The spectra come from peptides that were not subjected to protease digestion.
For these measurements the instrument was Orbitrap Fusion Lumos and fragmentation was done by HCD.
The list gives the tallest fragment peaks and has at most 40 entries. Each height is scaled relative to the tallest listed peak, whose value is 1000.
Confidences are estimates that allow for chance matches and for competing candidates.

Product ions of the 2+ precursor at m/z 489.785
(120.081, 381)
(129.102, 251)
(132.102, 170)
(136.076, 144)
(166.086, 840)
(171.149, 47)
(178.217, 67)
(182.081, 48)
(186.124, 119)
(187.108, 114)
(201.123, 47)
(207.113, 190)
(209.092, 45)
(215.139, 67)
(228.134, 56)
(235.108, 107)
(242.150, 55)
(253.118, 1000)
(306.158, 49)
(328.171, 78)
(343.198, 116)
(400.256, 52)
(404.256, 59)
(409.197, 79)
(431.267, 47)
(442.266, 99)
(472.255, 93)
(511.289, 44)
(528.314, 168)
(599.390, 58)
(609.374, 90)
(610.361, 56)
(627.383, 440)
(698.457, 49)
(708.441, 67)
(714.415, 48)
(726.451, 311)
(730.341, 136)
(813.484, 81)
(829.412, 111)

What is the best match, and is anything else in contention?
GKTLQVVSF - 0.98

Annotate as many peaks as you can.
y2 (253.118), y1 (166.086), b6 (627.383), immonium F (120.081), b7 (726.451), b5 (528.314), b2 (186.124), internal TLQ (343.198), internal VS (187.108), y2-H2O (235.108), internal TLQV (442.266), b6-H2O (609.374), b8 (813.484), internal TL (215.139), b7-H2O (708.441), a6 (599.390), internal QV (228.134), b6-NH3 (610.361), internal LQ (242.150), b4 (400.256), a7 (698.457), b5-NH3 (511.289)

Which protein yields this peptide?
Transcriptional regulator ATRX (ATRX, P46100), residues 1599 to 1607.

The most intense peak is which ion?
The peak at m/z 253.118 is the ion y2, which here means the last 2 residues (SF), charge 1+.